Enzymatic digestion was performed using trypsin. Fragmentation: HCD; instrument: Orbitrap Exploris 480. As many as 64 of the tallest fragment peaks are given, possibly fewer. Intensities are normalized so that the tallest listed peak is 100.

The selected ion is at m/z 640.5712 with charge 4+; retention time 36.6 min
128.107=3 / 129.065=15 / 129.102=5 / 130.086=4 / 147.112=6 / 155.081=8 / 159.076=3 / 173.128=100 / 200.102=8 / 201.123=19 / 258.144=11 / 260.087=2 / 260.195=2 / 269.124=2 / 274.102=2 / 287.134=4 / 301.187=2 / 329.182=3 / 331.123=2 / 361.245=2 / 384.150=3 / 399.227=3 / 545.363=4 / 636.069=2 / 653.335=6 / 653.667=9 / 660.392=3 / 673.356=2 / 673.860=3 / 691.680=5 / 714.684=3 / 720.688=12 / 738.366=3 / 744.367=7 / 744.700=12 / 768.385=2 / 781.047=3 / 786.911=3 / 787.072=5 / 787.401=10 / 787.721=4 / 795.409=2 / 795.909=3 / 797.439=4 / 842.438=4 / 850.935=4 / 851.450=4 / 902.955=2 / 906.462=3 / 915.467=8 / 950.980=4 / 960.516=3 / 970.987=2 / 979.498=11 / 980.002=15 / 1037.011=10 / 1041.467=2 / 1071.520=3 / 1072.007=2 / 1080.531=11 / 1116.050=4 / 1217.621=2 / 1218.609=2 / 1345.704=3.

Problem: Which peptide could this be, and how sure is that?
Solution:
1) SIGAASDGAEQNLKEQYHDALTIK [0.99]

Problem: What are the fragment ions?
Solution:
- 147.11: y1
- 260.20: y2
- 361.25: y3
- 545.36: y5
- 660.39: y6
- 797.44: y7
- 399.23: y7^2+
- 960.52: y8
- 1217.62: y10
- 1345.70: y11
- 673.36: y11^2+
- 786.91: y13^2+
- 915.47: y15^2+
- 950.98: y16^2+
- 979.50: y17^2+
- 653.34: y17^3+
- 1037.01: y18^2+
- 691.68: y18^3+
- 1080.53: y19^2+
- 720.69: y19^3+
- 1116.05: y20^2+
- 744.37: y20^3+
- 201.12: b2
- 258.14: b3
- 329.18: b4
- 129.10: y1-H2O
- 130.09: y1-NH3
- 842.44: y14-NH3^2+
- 906.46: y15-H2O^2+
- 970.99: y17-NH3^2+
- 1071.52: y19-H2O^2+
- 1072.01: y19-NH3^2+
- 173.13: a2
- 301.19: a4
- 636.07: precursor-H2O^4+
- 129.07: GA internal
- 159.08: AS internal
- 200.10: GAA internal
- 260.09: SDG internal
- 274.10: ASD internal
- 287.13: GAAS internal
- 331.12: ASDG internal
- 653.67: y17^3+ M+1
- 673.86: y11^2+ M+1
- 744.70: y20^3+ M+1
- 980.00: y17^2+ M+1

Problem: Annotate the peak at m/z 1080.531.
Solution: The peak at m/z 1080.531 comes from y19^2+, that is, the last 19 residues (SDGAEQNLKEQYHDALTIK), charge 2+.

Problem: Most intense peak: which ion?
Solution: mz=173.128; ion=a2; description=the first 2 residues (SI), charge 1+, minus CO